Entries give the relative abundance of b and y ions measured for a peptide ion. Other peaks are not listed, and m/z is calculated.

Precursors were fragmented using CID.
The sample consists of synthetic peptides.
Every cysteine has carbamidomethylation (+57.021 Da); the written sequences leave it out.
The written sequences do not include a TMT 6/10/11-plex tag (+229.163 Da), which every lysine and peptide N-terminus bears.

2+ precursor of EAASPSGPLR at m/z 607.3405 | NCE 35
175.119 9 [y1]
288.203 3 [y2]
357.201 11 [y7(2+)]
359.213 61 [b1]
385.256 9 [y3]
392.719 1 [y8(2+)]
428.238 2 [y9(2+)]
430.250 44 [b2]
442.277 14 [y4]
501.287 58 [b3]
529.309 11 [y5]
588.319 89 [b4]
626.362 57 [y6]
685.372 7 [b5]
713.394 39 [y7]
772.404 32 [b6]
784.431 51 [y8]
829.425 52 [b7]
855.468 100 [y9]
926.478 7 [b8]
1039.562 53 [b9]

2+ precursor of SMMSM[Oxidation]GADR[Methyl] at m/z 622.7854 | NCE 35
189.135 44 [y1]
304.162 4 [y2]
317.202 13 [b1]
375.199 6 [y3]
399.168 1 [y7(2+)]
432.220 10 [y4]
448.243 11 [b2]
579.255 15 [y5]
666.315 7 [b4]
797.328 10 [y7]
813.351 12 [b5]
870.372 8 [b6]
928.369 6 [y8]
941.409 13 [b7]
1056.436 100 [b8]

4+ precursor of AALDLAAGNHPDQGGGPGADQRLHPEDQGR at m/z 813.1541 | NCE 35
360.199 26 [y3]
372.244 2 [b2]
475.226 3 [y4]
485.328 1 [b3]
554.286 2 [y9(2+)]
563.940 2 [y16(3+)]
582.322 25 [b10(2+)]
582.947 1 [y17(3+)]
600.355 22 [b4]
618.316 100 [y10(2+)]
630.849 2 [b11(2+)]
688.362 22 [b12(2+)]
696.326 11 [y20(3+)]
701.321 11 [y6]
713.440 5 [b5]
739.858 2 [y13(2+)]
742.013 7 [y21(3+)]
752.391 11 [b13(2+)]
767.051 6 [b22(3+)]
780.027 5 [y22(3+)]
780.902 10 [b14(2+)]
784.477 13 [b6]
788.385 3 [y14(2+)]
799.034 7 [y23(3+)]
804.745 11 [b23(3+)]
822.713 2 [y24(3+)]
837.924 5 [b16(2+)]
838.380 7 [y7]
845.406 3 [y16(2+)]
850.432 7 [b24(3+)]
855.514 9 [b7]
873.917 5 [y17(2+)]
884.087 27 [y26(3+)]
912.535 8 [b8]
925.797 9 [b26(3+)]
937.946 24 [y18(2+)]
951.464 6 [y8]
964.139 100 [b27(3+)]
983.803 3 [y29(3+)]
995.460 7 [y19(2+)]
1007.993 48 [b20(2+)]
1026.578 27 [b9]
1043.986 76 [y20(2+)]
1072.022 1 [b21(2+)]
1112.516 5 [y21(2+)]
1163.637 9 [b10]
1169.537 1 [y22(2+)]
1198.048 3 [y23(2+)]
1206.615 1 [b23(2+)]
1233.566 2 [y24(2+)]
1235.624 5 [y10]
1260.690 1 [b11]
1269.085 3 [y25(2+)]
1375.717 1 [b12]

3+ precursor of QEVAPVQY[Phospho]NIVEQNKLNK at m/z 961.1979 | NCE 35
358.229 16 [b1]
376.276 19 [y1]
480.834 4 [y4(2+)]
487.271 46 [b2]
490.319 15 [y2]
537.855 12 [y5(2+)]
586.340 68 [b3]
601.885 28 [y6(2+)]
603.403 15 [y3]
657.377 87 [b4]
666.406 28 [y7(2+)]
715.940 20 [y8(2+)]
754.430 3 [b5]
772.482 12 [y9(2+)]
829.504 6 [y10(2+)]
853.498 26 [b6]
951.019 8 [y11(2+)]
981.557 12 [b7]
1015.048 2 [y12(2+)]
1064.582 32 [y13(2+)]
1074.703 18 [y5]
1113.108 100 [y14(2+)]
1140.095 23 [b15(2+)]
1148.627 56 [y15(2+)]
1196.638 25 [b16(2+)]
1198.161 36 [y16(2+)]
1202.762 13 [y6]
1224.586 3 [b8]
1253.659 51 [b17(2+)]
1262.682 11 [y17(2+)]
1331.805 19 [y7]
1338.629 5 [b9]
1430.873 14 [y8]
1451.713 5 [b10]
1543.957 3 [y9]
1550.782 8 [b11]
1658.000 2 [y10]
1679.824 9 [b12]
1807.883 2 [b13]
1921.926 3 [b14]

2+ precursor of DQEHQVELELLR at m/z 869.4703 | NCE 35
288.203 2 [y2]
345.197 82 [b1]
386.732 4 [y6(2+)]
401.287 24 [y3]
436.266 2 [y7(2+)]
473.256 31 [b2]
483.746 14 [b6(2+)]
500.295 2 [y8(2+)]
530.330 10 [y4]
548.267 45 [b7(2+)]
568.825 12 [y9(2+)]
602.298 75 [b3]
604.809 41 [b8(2+)]
633.346 10 [y10(2+)]
643.414 57 [y5]
669.330 100 [b9(2+)]
697.375 33 [y11(2+)]
725.872 41 [b10(2+)]
739.357 63 [b4]
772.456 39 [y6]
782.414 80 [b11(2+)]
871.525 4 [y7]
966.484 31 [b6]
999.583 31 [y8]
1095.527 45 [b7]
1136.642 100 [y9]
1208.611 18 [b8]
1265.685 24 [y10]
1337.653 39 [b9]
1393.743 73 [y11]
1450.738 10 [b10]
1563.822 27 [b11]

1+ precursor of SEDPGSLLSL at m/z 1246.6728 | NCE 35
446.245 7 [b2]
561.272 100 [b3]
658.325 1 [b4]
686.408 13 [y7]
715.346 4 [b5]
801.435 1 [y8]
802.378 10 [b6]
915.462 27 [b7]
1028.546 44 [b8]
1115.578 32 [b9]

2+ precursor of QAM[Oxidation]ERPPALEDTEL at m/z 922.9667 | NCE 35
358.229 5 [b1]
429.266 3 [b2]
563.797 2 [b8(2+)]
606.262 2 [y5]
620.339 3 [b9(2+)]
684.861 12 [b10(2+)]
705.344 6 [b4]
719.346 1 [y6]
742.374 100 [b11(2+)]
792.898 9 [b12(2+)]
857.419 34 [b13(2+)]
861.445 15 [b5]
887.436 2 [y8]
984.488 18 [y9]
1126.588 3 [b8]
1140.589 11 [y10]
1239.672 2 [b9]
1269.632 3 [y11]
1416.667 2 [y12]
1483.741 1 [b11]
1487.705 7 [y13]

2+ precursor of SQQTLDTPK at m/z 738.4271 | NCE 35
317.202 4 [b1]
376.276 31 [y1]
445.261 6 [b2]
473.328 27 [y2]
573.319 11 [b3]
574.376 53 [y3]
674.367 11 [b4]
689.403 9 [y4]
787.451 8 [b5]
802.487 6 [y5]
902.478 100 [b6]
903.535 38 [y6]
1003.526 14 [b7]
1031.593 3 [y7]
1159.652 2 [y8]

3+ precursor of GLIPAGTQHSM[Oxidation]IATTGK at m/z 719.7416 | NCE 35
287.192 7 [b1]
376.276 24 [y1]
400.276 17 [b2]
433.297 48 [y2]
513.360 62 [b3]
534.345 45 [y3]
552.822 41 [b9(2+)]
595.824 17 [y9(2+)]
596.338 83 [b10(2+)]
635.393 83 [y4]
659.853 7 [y10(2+)]
669.856 83 [b11(2+)]
681.450 14 [b5]
706.430 100 [y5]
710.377 38 [y11(2+)]
726.398 21 [b12(2+)]
738.471 10 [b6]
761.916 90 [b13(2+)]
812.440 28 [b14(2+)]
819.514 41 [y6]
822.932 48 [y14(2+)]
839.519 10 [b7]
862.964 14 [b15(2+)]
879.474 10 [y15(2+)]
891.474 3 [b16(2+)]
966.549 24 [y7]
967.577 62 [b8]
1053.581 24 [y8]
1104.636 10 [b9]
1191.668 7 [b10]

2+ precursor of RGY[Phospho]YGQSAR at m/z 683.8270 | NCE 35
231.127 5 [y4(2+)]
246.156 13 [y2]
259.638 2 [y5(2+)]
333.188 19 [y3]
341.169 85 [y6(2+)]
386.271 36 [b1]
425.197 3 [b4(2+)]
443.293 18 [b2]
453.707 8 [b5(2+)]
461.247 17 [y4]
491.195 12 [y8(2+)]
517.737 5 [b6(2+)]
518.268 29 [y5]
561.253 23 [b7(2+)]
596.771 58 [b8(2+)]
686.322 2 [b3]
849.386 9 [b4]
906.407 19 [b5]
924.361 12 [y7]
981.383 100 [y8]
1034.466 23 [b6]
1121.498 9 [b7]
1192.535 34 [b8]

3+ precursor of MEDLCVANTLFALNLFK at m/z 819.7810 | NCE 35
375.739 2 [y4(2+)]
376.276 62 [y1]
490.253 2 [b2]
523.344 100 [y2]
605.280 4 [b3]
636.428 24 [y3]
705.421 7 [y10(2+)]
718.364 7 [b4]
750.471 33 [y4]
790.474 2 [y12(2+)]
863.555 9 [y5]
934.592 9 [y6]
977.463 7 [b6]
1048.500 7 [b7]
1081.661 13 [y7]
1162.543 4 [b8]
1194.745 2 [y8]
1263.591 9 [b9]
1376.675 7 [b10]

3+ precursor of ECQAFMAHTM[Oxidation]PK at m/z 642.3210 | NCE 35
376.276 13 [y1]
429.739 17 [y5(2+)]
465.257 4 [y6(2+)]
473.328 100 [y2]
602.776 26 [b8(2+)]
604.312 4 [y8(2+)]
653.299 57 [b9(2+)]
703.860 4 [y10(2+)]
718.339 43 [b4]
721.412 35 [y4]
726.817 43 [b10(2+)]
858.471 9 [y5]
865.408 30 [b5]
996.448 26 [b6]
1067.485 65 [b7]

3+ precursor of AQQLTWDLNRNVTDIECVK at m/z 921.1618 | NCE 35
301.207 3 [b1]
376.276 12 [y1]
429.266 5 [b2]
475.344 5 [y2]
557.324 10 [b3]
635.375 18 [y3]
670.409 10 [b4]
728.399 8 [b10(2+)]
731.898 3 [y10(2+)]
764.417 12 [y4]
771.456 13 [b5]
785.420 8 [b11(2+)]
788.919 3 [y11(2+)]
834.955 4 [b12(2+)]
845.461 79 [y12(2+)]
877.501 67 [y5]
885.478 5 [b13(2+)]
902.975 5 [y13(2+)]
942.992 100 [b14(2+)]
957.536 5 [b6]
992.528 7 [y6]
996.015 6 [y14(2+)]
999.534 7 [b15(2+)]
1046.538 10 [y15(2+)]
1064.055 17 [b16(2+)]
1072.562 46 [b7]
1093.576 11 [y7]
1103.080 9 [y16(2+)]
1144.071 4 [b17(2+)]
1167.110 4 [y17(2+)]
1185.646 5 [b8]
1192.645 4 [y8]
1193.605 6 [b18(2+)]
1231.139 6 [y18(2+)]
1299.689 3 [b9]
1306.687 5 [y9]

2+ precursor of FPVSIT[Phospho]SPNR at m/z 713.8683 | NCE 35
377.239 43 [b1]
386.215 16 [y3]
473.247 100 [y4]
474.291 30 [b2]
573.360 7 [b3]
654.261 4 [y5]
660.392 8 [b4]
767.345 2 [y6]
773.476 7 [b5]
854.377 5 [y7]
953.445 26 [y8]
954.490 11 [b6]
1041.522 2 [b7]
1050.498 25 [y9]
1138.575 1 [b8]
1252.618 2 [b9]